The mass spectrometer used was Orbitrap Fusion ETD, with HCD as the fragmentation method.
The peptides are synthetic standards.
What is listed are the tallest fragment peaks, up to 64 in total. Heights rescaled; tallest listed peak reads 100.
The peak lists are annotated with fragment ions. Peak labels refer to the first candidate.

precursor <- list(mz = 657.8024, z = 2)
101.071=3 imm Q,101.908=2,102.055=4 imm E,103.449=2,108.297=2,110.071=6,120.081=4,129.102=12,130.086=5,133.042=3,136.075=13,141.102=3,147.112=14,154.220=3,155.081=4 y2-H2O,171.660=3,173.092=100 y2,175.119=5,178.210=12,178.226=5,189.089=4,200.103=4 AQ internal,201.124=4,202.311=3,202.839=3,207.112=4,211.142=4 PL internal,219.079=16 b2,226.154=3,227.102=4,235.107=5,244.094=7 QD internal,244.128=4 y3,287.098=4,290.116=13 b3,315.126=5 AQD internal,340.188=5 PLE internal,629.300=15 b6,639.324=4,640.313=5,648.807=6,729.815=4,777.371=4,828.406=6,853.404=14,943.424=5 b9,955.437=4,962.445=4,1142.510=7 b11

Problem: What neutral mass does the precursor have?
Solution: With 1.00728 as the proton mass, (m/z − 1.00728) × 2 = 1313.590 Da.

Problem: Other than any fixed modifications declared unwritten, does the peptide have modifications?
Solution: Yes. Mods: oxidation on M1.

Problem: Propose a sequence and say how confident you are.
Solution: M(+15.99)AAPLEAQDQAPG
Estimated confidence: confident, 99%

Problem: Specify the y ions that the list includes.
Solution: y2 and y3.

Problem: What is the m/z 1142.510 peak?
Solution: The peak at m/z 1142.510 is assigned to b11, which represents the first 11 residues (MAAPLEAQDQA), charge 1+.

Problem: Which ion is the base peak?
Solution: m/z: 173.092 | Ion: y2 | Description: the last 2 residues (PG), charge 1+

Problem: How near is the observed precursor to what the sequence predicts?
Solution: With a calculated m/z of 657.8034, the error comes to -1.5 ppm.